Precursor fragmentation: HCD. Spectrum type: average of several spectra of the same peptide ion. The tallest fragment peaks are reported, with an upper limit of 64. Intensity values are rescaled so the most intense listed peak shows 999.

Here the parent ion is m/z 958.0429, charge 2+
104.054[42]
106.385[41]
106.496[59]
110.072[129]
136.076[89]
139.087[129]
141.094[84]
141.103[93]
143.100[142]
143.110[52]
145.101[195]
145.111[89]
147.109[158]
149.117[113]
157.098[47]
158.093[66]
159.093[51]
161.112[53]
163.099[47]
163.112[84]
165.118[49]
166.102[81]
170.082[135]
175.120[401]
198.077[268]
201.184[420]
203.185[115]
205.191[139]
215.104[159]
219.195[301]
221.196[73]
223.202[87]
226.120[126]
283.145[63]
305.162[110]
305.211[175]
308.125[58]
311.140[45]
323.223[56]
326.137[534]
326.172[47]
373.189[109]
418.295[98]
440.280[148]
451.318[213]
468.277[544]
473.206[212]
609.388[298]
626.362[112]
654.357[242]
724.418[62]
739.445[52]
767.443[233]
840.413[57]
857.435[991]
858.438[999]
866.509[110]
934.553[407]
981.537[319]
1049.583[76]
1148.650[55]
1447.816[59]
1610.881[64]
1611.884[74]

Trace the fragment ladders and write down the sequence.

Precursor record: m/z 958.0429 | charge 2+ | neutral mass 1914.071 Da.

Stepping through the y ions from the C-terminus, beginning from water plus a proton (19.018):
y1 451.318: +432.300 = K(+304.21)
y3 609.388: +158.070 = a gap consistent with A + S, or G + T
y4 724.418: +115.030 = D
y6 934.553: +210.135 = a gap consistent with L/I + P
y7 1049.583: +115.030 = D
y8 1148.650: +99.067 = V
y10 1447.816: +299.166 = a gap consistent with L/I + W
The last y ion falls 467.26 short of MH+, which corresponds to Y with the terminal +304.21

Start at 1.007 (a proton) and follow the b series from the N-terminus:
b1 468.277: +467.270 = Y with the terminal +304.21
b2 654.357: +186.080 = W
b3 767.443: +113.086 = L/I
b4 866.509: +99.066 = V
b5 981.537: +115.028 = D

Combined: [+304.2054]-YWLVD{210.135}D{158.070}K[+304.2054]. These steps give only the mass of each gap. I and L are not distinguished.

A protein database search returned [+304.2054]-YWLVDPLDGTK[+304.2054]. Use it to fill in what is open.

210.135 Da is PL, whose residues add up to 210.137.
158.070 Da is GT, whose residues add up to 158.069.
The peptide's calculated mass is 1914.071 Da.

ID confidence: 0.99
Assigned peaks:
  451.318 y1
  609.388 y3
  724.418 y4
  934.553 y6
  1049.583 y7
  1148.650 y8
  1447.816 y10
  468.277 b1
  654.357 b2
  767.443 b3
  866.509 b4
  981.537 b5
  440.280 a1
  626.362 a2
  739.445 a3
  326.172 internal DPL
  136.076 Y immonium
  159.093 W immonium
  305.211 intact tag